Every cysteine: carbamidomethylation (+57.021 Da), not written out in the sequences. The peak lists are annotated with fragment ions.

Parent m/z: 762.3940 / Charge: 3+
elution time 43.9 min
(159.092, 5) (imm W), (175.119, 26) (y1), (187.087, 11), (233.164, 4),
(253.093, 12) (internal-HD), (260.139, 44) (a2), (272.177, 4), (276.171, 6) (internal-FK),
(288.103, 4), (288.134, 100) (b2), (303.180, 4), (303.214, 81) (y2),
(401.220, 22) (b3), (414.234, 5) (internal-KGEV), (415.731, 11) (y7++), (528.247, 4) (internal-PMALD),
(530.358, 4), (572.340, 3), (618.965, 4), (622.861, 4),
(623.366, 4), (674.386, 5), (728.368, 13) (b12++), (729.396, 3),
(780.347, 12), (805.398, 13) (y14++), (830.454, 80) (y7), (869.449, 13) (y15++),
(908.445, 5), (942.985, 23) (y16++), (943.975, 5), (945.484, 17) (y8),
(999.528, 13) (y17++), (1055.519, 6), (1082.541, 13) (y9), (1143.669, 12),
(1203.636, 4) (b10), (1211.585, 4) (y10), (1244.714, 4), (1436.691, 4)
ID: TWIFKGEVLEHDPMALDKR (99%)
PTMs: none
Molecular formula: C104H161N27O29S
Monoisotopic mass: 2284.1674 Da
Precursor mass error: -3.2 ppm
Intensity explained: 83%
Taxon: Caulobacter vibrioides
Observed mass: 2284.160 Da

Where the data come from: Sample source (organism): Caulobacter vibrioides. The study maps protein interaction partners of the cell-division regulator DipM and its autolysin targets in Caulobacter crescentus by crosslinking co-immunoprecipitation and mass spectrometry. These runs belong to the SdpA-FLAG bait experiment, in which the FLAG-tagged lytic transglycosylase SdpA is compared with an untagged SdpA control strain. Sample conditions: strain: NA1000 derivative; material: cells; extract: anti-FLAG co-immunoprecipitation after formaldehyde crosslinking. Protein digestion was performed with trypsin. These are HCD spectra acquired on Q Exactive Plus.